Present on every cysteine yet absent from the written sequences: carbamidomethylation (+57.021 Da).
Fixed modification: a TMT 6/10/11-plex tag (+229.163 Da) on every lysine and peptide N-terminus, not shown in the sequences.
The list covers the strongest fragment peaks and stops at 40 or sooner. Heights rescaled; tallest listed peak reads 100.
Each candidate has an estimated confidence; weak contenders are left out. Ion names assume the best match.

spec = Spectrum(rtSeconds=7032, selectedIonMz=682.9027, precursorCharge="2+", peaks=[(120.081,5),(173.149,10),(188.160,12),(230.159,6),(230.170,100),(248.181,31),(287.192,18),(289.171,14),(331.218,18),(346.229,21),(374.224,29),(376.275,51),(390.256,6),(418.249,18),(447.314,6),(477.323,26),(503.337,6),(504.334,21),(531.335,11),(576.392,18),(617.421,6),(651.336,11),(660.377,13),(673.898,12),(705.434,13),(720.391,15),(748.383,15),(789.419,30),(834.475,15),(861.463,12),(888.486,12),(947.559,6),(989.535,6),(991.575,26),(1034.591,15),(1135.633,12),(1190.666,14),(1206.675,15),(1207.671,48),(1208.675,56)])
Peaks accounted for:
- 376.275: y1 +K
- 447.314: y2 +A
- 504.334: y3 +G
- 617.421: y4 +L
- 991.575: y8
- 287.192: b1 +G
- 374.224: b2 +S
- 748.383: b6
- 861.463: b7 +L
- 989.535: b9 +GA
- 346.229: a2
- 720.391: a6
- 673.898: parent-H2O^2
- 230.170: whole tag
Candidates:
1. GSPGGYLGAK: 99%
Elemental formula: C56[13C]8H103N13[15N]2O17; Calculated mass: 1363.7865 Da; Share of listed intensity explained: 43%; Bonds covered: 6 of 9; From protein: Glycylpeptide N-tetradecanoyltransferase 2 (NMT2, O60551); Species: Homo sapiens; Measured neutral mass: 1363.791 Da; Residues the ladder does not order: P3-Y6

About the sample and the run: The sample derives from Homo sapiens. Sample details: material: lung tissue; clinical group: never-smoker lung adenocarcinoma without EGFR or ALK alteration; extract: tryptic peptides, high-pH reversed-phase fraction, global proteome; fraction: 9. enzyme=trypsin. Data were collected with HCD fragmentation on Q Exactive.